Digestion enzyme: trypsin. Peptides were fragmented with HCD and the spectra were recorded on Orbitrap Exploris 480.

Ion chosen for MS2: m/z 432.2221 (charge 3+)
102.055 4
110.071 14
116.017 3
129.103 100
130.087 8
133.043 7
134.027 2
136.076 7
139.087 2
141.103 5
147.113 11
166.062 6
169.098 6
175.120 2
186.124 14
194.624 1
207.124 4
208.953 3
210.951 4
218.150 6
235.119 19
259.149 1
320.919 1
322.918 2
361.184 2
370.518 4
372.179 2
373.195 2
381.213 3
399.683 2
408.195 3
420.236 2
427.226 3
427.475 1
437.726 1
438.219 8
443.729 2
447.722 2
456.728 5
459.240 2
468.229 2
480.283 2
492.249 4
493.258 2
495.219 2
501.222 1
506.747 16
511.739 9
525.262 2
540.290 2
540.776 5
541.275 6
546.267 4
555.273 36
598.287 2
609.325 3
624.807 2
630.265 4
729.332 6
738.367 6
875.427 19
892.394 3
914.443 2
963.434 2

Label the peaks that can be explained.
147.113	y1 +K
218.150	y2 +A
381.213	y3 +Y
480.283	y4 +V
609.325	y5 +E
738.367	y6 +E
875.427	y7 +H
438.219	y7++
506.747	y8++ +H
555.273	y9++ +P
370.518	y9+++
186.124	b2 +GK
420.236	b4 +PH
408.195	b7++ +HEE
914.443	b8 +V
129.103	y1-H2O
130.087	y1-NH3
546.267	y9-H2O++
169.098	b2-NH3
399.683	b7-NH3++
207.124	internal PH-CO
235.119	internal PH
372.179	internal PHH
495.219	internal HEEV
501.222	internal PHHE
630.265	internal PHHEE
729.332	internal PHHEEV
102.055	immonium E
110.071	immonium H
136.076	immonium Y

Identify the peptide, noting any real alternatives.
#1 GKPHHEEVYAK - near certain, 99%